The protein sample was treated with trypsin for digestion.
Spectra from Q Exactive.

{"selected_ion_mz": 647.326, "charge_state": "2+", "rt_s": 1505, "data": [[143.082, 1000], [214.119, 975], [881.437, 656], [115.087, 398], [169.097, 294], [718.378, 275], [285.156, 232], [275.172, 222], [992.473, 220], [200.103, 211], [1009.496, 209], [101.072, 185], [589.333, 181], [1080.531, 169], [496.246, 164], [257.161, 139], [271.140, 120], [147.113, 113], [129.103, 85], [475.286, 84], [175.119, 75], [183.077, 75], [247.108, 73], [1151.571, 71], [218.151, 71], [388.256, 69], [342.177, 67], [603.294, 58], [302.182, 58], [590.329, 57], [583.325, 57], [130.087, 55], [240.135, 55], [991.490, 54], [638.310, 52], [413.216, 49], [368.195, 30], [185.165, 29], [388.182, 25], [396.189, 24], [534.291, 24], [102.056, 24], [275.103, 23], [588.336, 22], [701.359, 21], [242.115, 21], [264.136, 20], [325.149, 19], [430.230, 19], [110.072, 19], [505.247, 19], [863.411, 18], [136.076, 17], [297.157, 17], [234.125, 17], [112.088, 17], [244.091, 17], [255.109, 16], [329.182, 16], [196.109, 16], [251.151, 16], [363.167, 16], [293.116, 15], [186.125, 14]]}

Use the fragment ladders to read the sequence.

The neutral mass of the precursor (m/z 647.326, 2+) is 1292.637 Da.

Series: y; read from: C-terminus; start: water plus a proton (19.018):
y1 147.113: +128.095 = K
y2 218.151: +71.038 = A
y3 275.172: +57.021 = G
y4 388.256: +113.084 = L/I
y5 475.286: +87.030 = S
y6 589.333: +114.047 = N
y7 718.378: +129.045 = E
y8 881.437: +163.059 = Y
y9 1009.496: +128.059 = Q
y10 1080.531: +71.035 = A
y11 1151.571: +71.040 = A
Delta (MH+ - last y): 142.07 = a gap consistent with A + A

b ladder, read from the N-terminal end, beginning with a proton (1.007):
b2 143.082: +142.075 = a gap consistent with A + A
b3 214.119: +71.037 = A
b4 285.156: +71.037 = A
b5 413.216: +128.060 = Q

Combined: (142.075 Da)AAQYENSLGAK. These steps give only the mass of each gap. Each L may be isoleucine.

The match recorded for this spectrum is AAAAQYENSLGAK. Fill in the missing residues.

- AA: calculated 142.074, observed 142.075
Calculated mass 1292.636 Da; observed 1292.637 Da.

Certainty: very high, 99%
Annotation: 147.113: y1, 218.151: y2, 275.172: y3, 388.256: y4, 475.286: y5, 589.333: y6, 718.378: y7, 881.437: y8, 1009.496: y9, 505.247: y9(2+), 1080.531: y10, 1151.571: y11, 143.082: b2, 214.119: b3, 285.156: b4, 413.216: b5, 129.103: y1-H2O, 130.087: y1-NH3, 257.161: y3-H2O, 991.490: y9-H2O, 992.473: y9-NH3, 496.246: y9-H2O(2+), 603.294: y12-NH3(2+), 196.109: b3-H2O, 396.189: b5-NH3, 115.087: a2, 186.125: a3, 200.103: int. AQ, 244.091: int. EN, 271.140: int. AAQ, 275.103: int. YE-H2O, 293.116: int. YE, 329.182: int. SLGA, 342.177: int. AAAQ, 363.167: int. AQY, 101.072: Q immonium, 102.056: E immonium, 136.076: Y immonium